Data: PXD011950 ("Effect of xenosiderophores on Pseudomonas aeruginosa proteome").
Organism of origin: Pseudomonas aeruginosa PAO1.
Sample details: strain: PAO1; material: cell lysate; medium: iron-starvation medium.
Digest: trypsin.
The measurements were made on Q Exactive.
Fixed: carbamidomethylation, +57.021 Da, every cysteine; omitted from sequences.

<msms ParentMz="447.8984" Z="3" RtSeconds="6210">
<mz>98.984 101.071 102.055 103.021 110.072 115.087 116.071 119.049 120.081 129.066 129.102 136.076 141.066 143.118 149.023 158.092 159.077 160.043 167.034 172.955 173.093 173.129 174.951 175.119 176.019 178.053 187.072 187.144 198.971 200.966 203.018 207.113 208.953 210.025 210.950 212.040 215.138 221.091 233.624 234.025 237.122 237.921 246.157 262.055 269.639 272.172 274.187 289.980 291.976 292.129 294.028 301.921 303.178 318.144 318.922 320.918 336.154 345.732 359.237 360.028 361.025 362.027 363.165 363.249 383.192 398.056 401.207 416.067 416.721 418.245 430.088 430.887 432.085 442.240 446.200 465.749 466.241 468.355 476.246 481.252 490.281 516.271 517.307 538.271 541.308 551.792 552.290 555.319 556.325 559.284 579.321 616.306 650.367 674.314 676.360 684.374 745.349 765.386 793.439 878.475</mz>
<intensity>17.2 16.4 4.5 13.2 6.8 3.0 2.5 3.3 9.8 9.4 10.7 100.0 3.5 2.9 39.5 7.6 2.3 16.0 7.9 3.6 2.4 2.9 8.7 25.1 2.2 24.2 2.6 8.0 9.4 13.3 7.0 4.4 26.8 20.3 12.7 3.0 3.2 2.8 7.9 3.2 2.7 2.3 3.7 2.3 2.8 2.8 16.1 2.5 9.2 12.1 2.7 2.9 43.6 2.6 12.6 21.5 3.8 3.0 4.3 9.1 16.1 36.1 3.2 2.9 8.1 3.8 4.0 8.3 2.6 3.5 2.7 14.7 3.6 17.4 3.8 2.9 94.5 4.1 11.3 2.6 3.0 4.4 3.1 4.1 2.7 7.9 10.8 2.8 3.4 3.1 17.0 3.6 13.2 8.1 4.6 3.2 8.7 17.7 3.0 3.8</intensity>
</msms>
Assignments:
m/z 175.119: y1
m/z 246.157: y2
m/z 303.178: y3
m/z 466.241: y4
m/z 233.624: y4++
m/z 579.321: y5
m/z 650.367: y6
m/z 765.386: y7
m/z 383.192: y7++
m/z 878.475: y8
m/z 129.066: b2
m/z 292.129: b3
m/z 363.165: b4
m/z 158.092: y1-NH3
m/z 481.252: y9-H2O++
m/z 446.200: b5-H2O
m/z 559.284: b6-H2O
m/z 674.314: b7-H2O
m/z 745.349: b8-H2O
m/z 101.071: a2
m/z 159.077: int(DA-CO)
m/z 173.093: int(AT)
m/z 187.072: int(DA)
m/z 187.144: int(TL-CO)
m/z 215.138: int(TL)
m/z 221.091: int(YG)
m/z 318.144: int(YAT-H2O)
m/z 336.154: int(YAT)
m/z 136.076: immonium Y
Peptide call: GAYATLDALYGAR (very strong, 99%)
Mods: none; Theoretical neutral mass: 1340.6725 Da; Mass error: +0.7 ppm; Intensity explained: 43%; Backbone bonds with an ion: 11 of 12; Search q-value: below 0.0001; From protein: phosphoribosylglycinamide formyltransferase 1 (pvdF, Q9I184); Position in protein: 184-196; Protein's organism: Pseudomonas aeruginosa; Measured neutral mass: 1340.673 Da; Order not shown by the fragments: G1-A2